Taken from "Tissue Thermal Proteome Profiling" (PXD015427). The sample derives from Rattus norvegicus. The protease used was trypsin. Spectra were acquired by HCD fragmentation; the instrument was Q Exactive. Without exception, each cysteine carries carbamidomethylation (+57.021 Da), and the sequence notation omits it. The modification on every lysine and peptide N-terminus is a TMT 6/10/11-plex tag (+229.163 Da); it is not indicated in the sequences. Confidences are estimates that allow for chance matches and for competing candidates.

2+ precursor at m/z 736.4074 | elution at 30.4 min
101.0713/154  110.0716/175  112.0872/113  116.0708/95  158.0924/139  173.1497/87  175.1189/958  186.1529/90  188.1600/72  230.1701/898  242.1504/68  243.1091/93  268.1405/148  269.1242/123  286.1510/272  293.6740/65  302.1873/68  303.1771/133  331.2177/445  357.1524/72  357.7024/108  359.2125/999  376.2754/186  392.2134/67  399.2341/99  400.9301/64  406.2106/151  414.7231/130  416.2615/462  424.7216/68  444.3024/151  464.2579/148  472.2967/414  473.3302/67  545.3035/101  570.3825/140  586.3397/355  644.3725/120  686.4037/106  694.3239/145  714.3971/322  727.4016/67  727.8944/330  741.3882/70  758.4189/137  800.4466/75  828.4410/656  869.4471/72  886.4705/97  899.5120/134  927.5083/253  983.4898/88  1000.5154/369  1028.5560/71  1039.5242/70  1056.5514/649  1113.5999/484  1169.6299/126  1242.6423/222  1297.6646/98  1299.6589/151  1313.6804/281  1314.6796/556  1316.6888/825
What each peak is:
imm. Q: 101.0713
imm. R-NH3: 112.0872
y1-NH3: 158.0924
y1: 175.1189
cleaved tag: 230.1701
internal-IQ: 242.1504
internal-NQ: 243.1091
y2-NH3: 286.1510
y2: 303.1771
a1: 331.2177
internal-NQN: 357.1524
b1: 359.2125
y3-NH3: 399.2341
y3: 416.2615
a2: 444.3024
b2: 472.2967
y4: 545.3035
b3: 586.3397
y5: 644.3725
a4: 686.4037
b4: 714.3971
p-H2O²⁺: 727.4016
p-NH3²⁺: 727.8944
y6-NH3: 741.3882
y6: 758.4189
a5: 800.4466
b5: 828.4410
y7-NH3: 869.4471
y7: 886.4705
a6: 899.5120
b6: 927.5083
y8-NH3: 983.4898
y8: 1000.5154
a7: 1028.5560
b7-NH3: 1039.5242
b7: 1056.5514
y9: 1113.5999
b8: 1169.6299
Shortlist:
1. EINQNVEIQR (confidence 0.99)
Mods: only the fixed ones | Formula: C59[13C]4H107N18[15N]O21 | Precursor error: +0.6 ppm | Share of listed intensity explained: 70% | Bonds covered: 9 of 9 | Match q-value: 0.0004 | Protein match: Bicaudal D homolog 2 (Drosophila) (Bicd2, Q496Z1) | Residues: 151-160 | Observed mass: 1470.800 Da